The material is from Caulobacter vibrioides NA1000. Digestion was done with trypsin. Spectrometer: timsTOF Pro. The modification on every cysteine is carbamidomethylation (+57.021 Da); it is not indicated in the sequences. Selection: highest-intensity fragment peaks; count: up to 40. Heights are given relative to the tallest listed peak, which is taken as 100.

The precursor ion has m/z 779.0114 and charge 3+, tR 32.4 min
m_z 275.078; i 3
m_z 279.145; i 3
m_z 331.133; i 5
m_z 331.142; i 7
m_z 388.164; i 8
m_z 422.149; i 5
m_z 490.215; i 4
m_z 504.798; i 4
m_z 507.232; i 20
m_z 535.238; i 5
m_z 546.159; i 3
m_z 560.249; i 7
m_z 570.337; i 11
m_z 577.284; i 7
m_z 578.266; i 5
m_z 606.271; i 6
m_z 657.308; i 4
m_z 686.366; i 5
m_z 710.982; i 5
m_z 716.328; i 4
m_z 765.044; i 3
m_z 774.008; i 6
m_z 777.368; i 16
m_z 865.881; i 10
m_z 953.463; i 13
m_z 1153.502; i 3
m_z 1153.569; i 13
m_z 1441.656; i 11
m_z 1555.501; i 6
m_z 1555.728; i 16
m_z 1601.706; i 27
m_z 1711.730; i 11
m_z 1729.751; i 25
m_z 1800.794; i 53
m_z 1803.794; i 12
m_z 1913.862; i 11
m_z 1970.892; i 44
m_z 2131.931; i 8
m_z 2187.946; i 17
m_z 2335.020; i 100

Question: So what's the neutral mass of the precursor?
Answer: M = (m/z − 1.00728) × 3 = 2334.012 Da.

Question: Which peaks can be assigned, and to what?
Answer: y5 570.337, y8 +HMD 953.463, y10 +TV 1153.569, y10++ 577.284, y11++ +C 657.308, y13 +GA 1441.656, y14 +C 1601.706, y15 +Q 1729.751, y16 +A 1800.794, y17 +L 1913.862, y18 +G 1970.892, y19+++ +C 710.982, y20 +G 2187.946, b4 422.149, b5 +L 535.238, b6 +A 606.271, y15-H2O 1711.730, b7-H2O 716.328, precursor 2335.020, internal GCG 275.078, internal CGL 331.142, internal GCGL 388.164

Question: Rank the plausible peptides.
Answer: FGCGLAQCGACTVHMDGQPIR
Certainty: 99%